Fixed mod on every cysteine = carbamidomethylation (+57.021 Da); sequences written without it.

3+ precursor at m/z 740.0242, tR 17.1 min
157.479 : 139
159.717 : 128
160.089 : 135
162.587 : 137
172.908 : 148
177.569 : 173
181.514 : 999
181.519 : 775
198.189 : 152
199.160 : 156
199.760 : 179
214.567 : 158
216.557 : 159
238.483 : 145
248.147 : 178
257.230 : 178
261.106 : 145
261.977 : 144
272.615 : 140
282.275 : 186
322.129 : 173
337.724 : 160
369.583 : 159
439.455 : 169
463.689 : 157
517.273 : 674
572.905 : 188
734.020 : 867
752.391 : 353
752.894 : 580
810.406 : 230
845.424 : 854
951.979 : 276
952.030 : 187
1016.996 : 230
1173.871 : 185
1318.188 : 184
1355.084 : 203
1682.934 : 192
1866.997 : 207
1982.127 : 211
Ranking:
1. EGEGGVADGGRPGTPAGHVPSASR [tentative, 60%]
2. other [tentative, 40%]
Measured neutral mass: 2217.051 Da
Ions assigned:
| m/z | ion |
|---|---|
| 517.273 | y5 |
| 752.391 | y16++ |
| 845.424 | y18++ |
| 951.979 | y21++ |
| 734.020 | p-H2O+++ |
| 752.894 | y16++ 13C |

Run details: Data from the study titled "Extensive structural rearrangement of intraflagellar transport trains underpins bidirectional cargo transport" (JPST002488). Species: Chlamydomonas reinhardtii. Experimental condition: strain: CC-4422 (dhc1b-3, mt+); genotype: dhc1b-3 temperature-sensitive dynein-2 heavy chain mutant; material: cilia; treatment: 34 °C for 10 hours, in situ DSSO cross-linking; medium: Tris-acetate-phosphate (TAP); extract: DSSO cross-linked peptides, size exclusion chromatography fraction; fraction: SEC C4. Enzyme: trypsin. What were the spectra measured on? Orbitrap Eclipse.